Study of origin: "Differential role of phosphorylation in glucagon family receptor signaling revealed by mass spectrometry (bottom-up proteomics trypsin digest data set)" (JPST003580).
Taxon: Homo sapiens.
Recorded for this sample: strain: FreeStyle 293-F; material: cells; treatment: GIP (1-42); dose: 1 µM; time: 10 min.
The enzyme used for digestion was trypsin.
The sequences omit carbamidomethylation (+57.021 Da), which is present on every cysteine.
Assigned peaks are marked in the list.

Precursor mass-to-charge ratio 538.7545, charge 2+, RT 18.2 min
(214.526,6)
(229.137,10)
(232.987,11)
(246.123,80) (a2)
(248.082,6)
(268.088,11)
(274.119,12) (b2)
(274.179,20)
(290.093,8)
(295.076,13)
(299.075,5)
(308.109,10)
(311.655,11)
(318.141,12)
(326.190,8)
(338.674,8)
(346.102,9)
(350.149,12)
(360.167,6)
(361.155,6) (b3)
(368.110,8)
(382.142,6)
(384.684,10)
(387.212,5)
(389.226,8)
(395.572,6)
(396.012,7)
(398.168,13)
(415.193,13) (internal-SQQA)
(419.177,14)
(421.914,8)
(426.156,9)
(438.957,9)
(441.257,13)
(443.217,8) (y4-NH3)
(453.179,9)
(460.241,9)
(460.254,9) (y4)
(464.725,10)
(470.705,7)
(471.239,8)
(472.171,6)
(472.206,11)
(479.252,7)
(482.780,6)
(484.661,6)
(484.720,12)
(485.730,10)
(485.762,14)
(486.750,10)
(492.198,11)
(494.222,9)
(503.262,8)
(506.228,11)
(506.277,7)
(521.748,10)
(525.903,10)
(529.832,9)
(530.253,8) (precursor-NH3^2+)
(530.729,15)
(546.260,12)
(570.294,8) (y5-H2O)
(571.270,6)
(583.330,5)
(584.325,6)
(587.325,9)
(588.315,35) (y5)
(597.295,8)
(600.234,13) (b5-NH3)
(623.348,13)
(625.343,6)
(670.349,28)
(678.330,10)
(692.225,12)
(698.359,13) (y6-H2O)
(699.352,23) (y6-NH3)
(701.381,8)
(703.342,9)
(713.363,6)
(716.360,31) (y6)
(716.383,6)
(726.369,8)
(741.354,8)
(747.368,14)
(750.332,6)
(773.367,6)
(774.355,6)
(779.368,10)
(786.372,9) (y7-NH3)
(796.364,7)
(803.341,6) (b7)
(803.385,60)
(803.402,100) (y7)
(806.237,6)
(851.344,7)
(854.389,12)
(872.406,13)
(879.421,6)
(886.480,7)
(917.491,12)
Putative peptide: CLSQQADVR
Estimated confidence: 98%
Chemical formula: C42H73N15O16S
Calculated mass: 1075.5080 Da
Precursor error: -12.6 ppm
Intensity explained: 31%
Bond coverage: 5 of 8
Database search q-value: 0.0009
Organism: Homo sapiens
Neutral mass: 1075.494 Da
Order not fixed by the main ion series: C1-L2, A6-D7, V8-R9